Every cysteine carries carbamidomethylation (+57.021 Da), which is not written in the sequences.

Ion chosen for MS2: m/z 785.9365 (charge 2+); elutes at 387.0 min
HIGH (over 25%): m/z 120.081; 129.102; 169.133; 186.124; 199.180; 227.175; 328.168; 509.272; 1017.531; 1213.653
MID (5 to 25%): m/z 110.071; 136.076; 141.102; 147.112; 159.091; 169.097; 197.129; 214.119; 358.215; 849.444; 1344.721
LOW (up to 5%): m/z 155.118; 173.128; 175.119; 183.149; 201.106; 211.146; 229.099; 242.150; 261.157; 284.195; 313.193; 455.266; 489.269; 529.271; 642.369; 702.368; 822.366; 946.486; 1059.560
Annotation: 120.081 is immonium F; 129.102 is y1-18; 141.102 is internal PA-28; 147.112 is y1; 169.097 is internal PA; 169.133 is internal PV-28; 186.124 is y2-18; 197.129 is internal PV; 199.180 is a2; 201.106 is internal MP-28; 214.119 is internal NV; 227.175 is b2; 229.099 is internal MP; 261.157 is y3; 328.168 is internal MPV; 358.215 is b3; 455.266 is b4; 489.269 is y5; 509.272 is y10^2+; 529.271 is internal PAFNV; 702.368 is y7; 849.444 is y8; 1017.531 is y10; 1213.653 is y12
Likeliest peptide: IIMPVPAFNVIN(deam)GGK (0.95)
Modified residues: deamidation on N12
Calculated monoisotopic mass: 1569.8589 Da
Precursor mass error: -0.3 ppm
Matched intensity: 87%
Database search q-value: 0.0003
Protein match: Enolase (TRIADDRAFT_37880, B3RZY5)
Precursor neutral mass: 1569.858 Da
Residues whose order the peaks leave open: P6-A7, N9-V10, I11-N12

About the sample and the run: In terms of species, the sample is from Trichoplax sp. H2. Peptides were generated by digestion with trypsin. Measured on Q Exactive (HCD).